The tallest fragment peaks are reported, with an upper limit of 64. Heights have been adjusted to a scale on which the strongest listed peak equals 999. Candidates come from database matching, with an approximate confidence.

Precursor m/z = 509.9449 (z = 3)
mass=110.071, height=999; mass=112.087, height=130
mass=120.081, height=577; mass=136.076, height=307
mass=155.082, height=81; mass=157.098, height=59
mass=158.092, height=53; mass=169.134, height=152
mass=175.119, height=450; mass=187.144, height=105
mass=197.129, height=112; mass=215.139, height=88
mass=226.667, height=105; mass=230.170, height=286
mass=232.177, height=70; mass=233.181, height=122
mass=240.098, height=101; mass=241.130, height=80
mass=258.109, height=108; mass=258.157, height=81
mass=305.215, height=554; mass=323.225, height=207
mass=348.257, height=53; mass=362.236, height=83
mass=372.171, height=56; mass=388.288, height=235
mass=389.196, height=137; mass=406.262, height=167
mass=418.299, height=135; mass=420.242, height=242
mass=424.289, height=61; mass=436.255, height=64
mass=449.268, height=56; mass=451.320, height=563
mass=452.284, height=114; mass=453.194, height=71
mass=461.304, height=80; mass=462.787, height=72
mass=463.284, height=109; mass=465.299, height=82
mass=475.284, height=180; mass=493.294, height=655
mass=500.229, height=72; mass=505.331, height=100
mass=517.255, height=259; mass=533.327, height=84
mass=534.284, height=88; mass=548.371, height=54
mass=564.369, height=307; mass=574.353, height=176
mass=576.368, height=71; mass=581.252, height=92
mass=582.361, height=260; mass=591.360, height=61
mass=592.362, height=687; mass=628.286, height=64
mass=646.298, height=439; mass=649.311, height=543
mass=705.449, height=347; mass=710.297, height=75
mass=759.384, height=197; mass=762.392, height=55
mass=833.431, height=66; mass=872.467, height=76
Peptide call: [TMTpro]-TSVLLEQM[Oxidation]MR (toss-up, 60%); or [TMTpro]-TSVLLEQMM[Oxidation]R (toss-up, 40%)
Protein match: Regulator of nonsense transcripts 2 (UPF2, Q9HAU5)
Taxon: Homo sapiens
Precursor neutral mass: 1526.813 Da
Peak identities for the leading candidate:
ion	m/z
Imm-R-NH3	112.087
y1-NH3	158.092
y1	175.119
intact tag	305.215
y3-CH4SO	389.196
b1	406.262
y3	453.194
a2	465.299
b2-H2O	475.284
b2	493.294
y4-CH4SO	517.255
a3	564.369
b3-H2O	574.353
y4	581.252
b3	592.362
y5-CH4SO	646.298
b4	705.449
y5	710.297
y6-CH4SO	759.384
y7-CH4SO	872.467

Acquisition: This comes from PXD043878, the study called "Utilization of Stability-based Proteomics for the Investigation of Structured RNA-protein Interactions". The specimen is from Homo sapiens. Recorded for this sample: strain: LNCaP; material: nuclear lysate. Digest: trypsin. MS/MS on Orbitrap Exploris 480, fragmentation by HCD.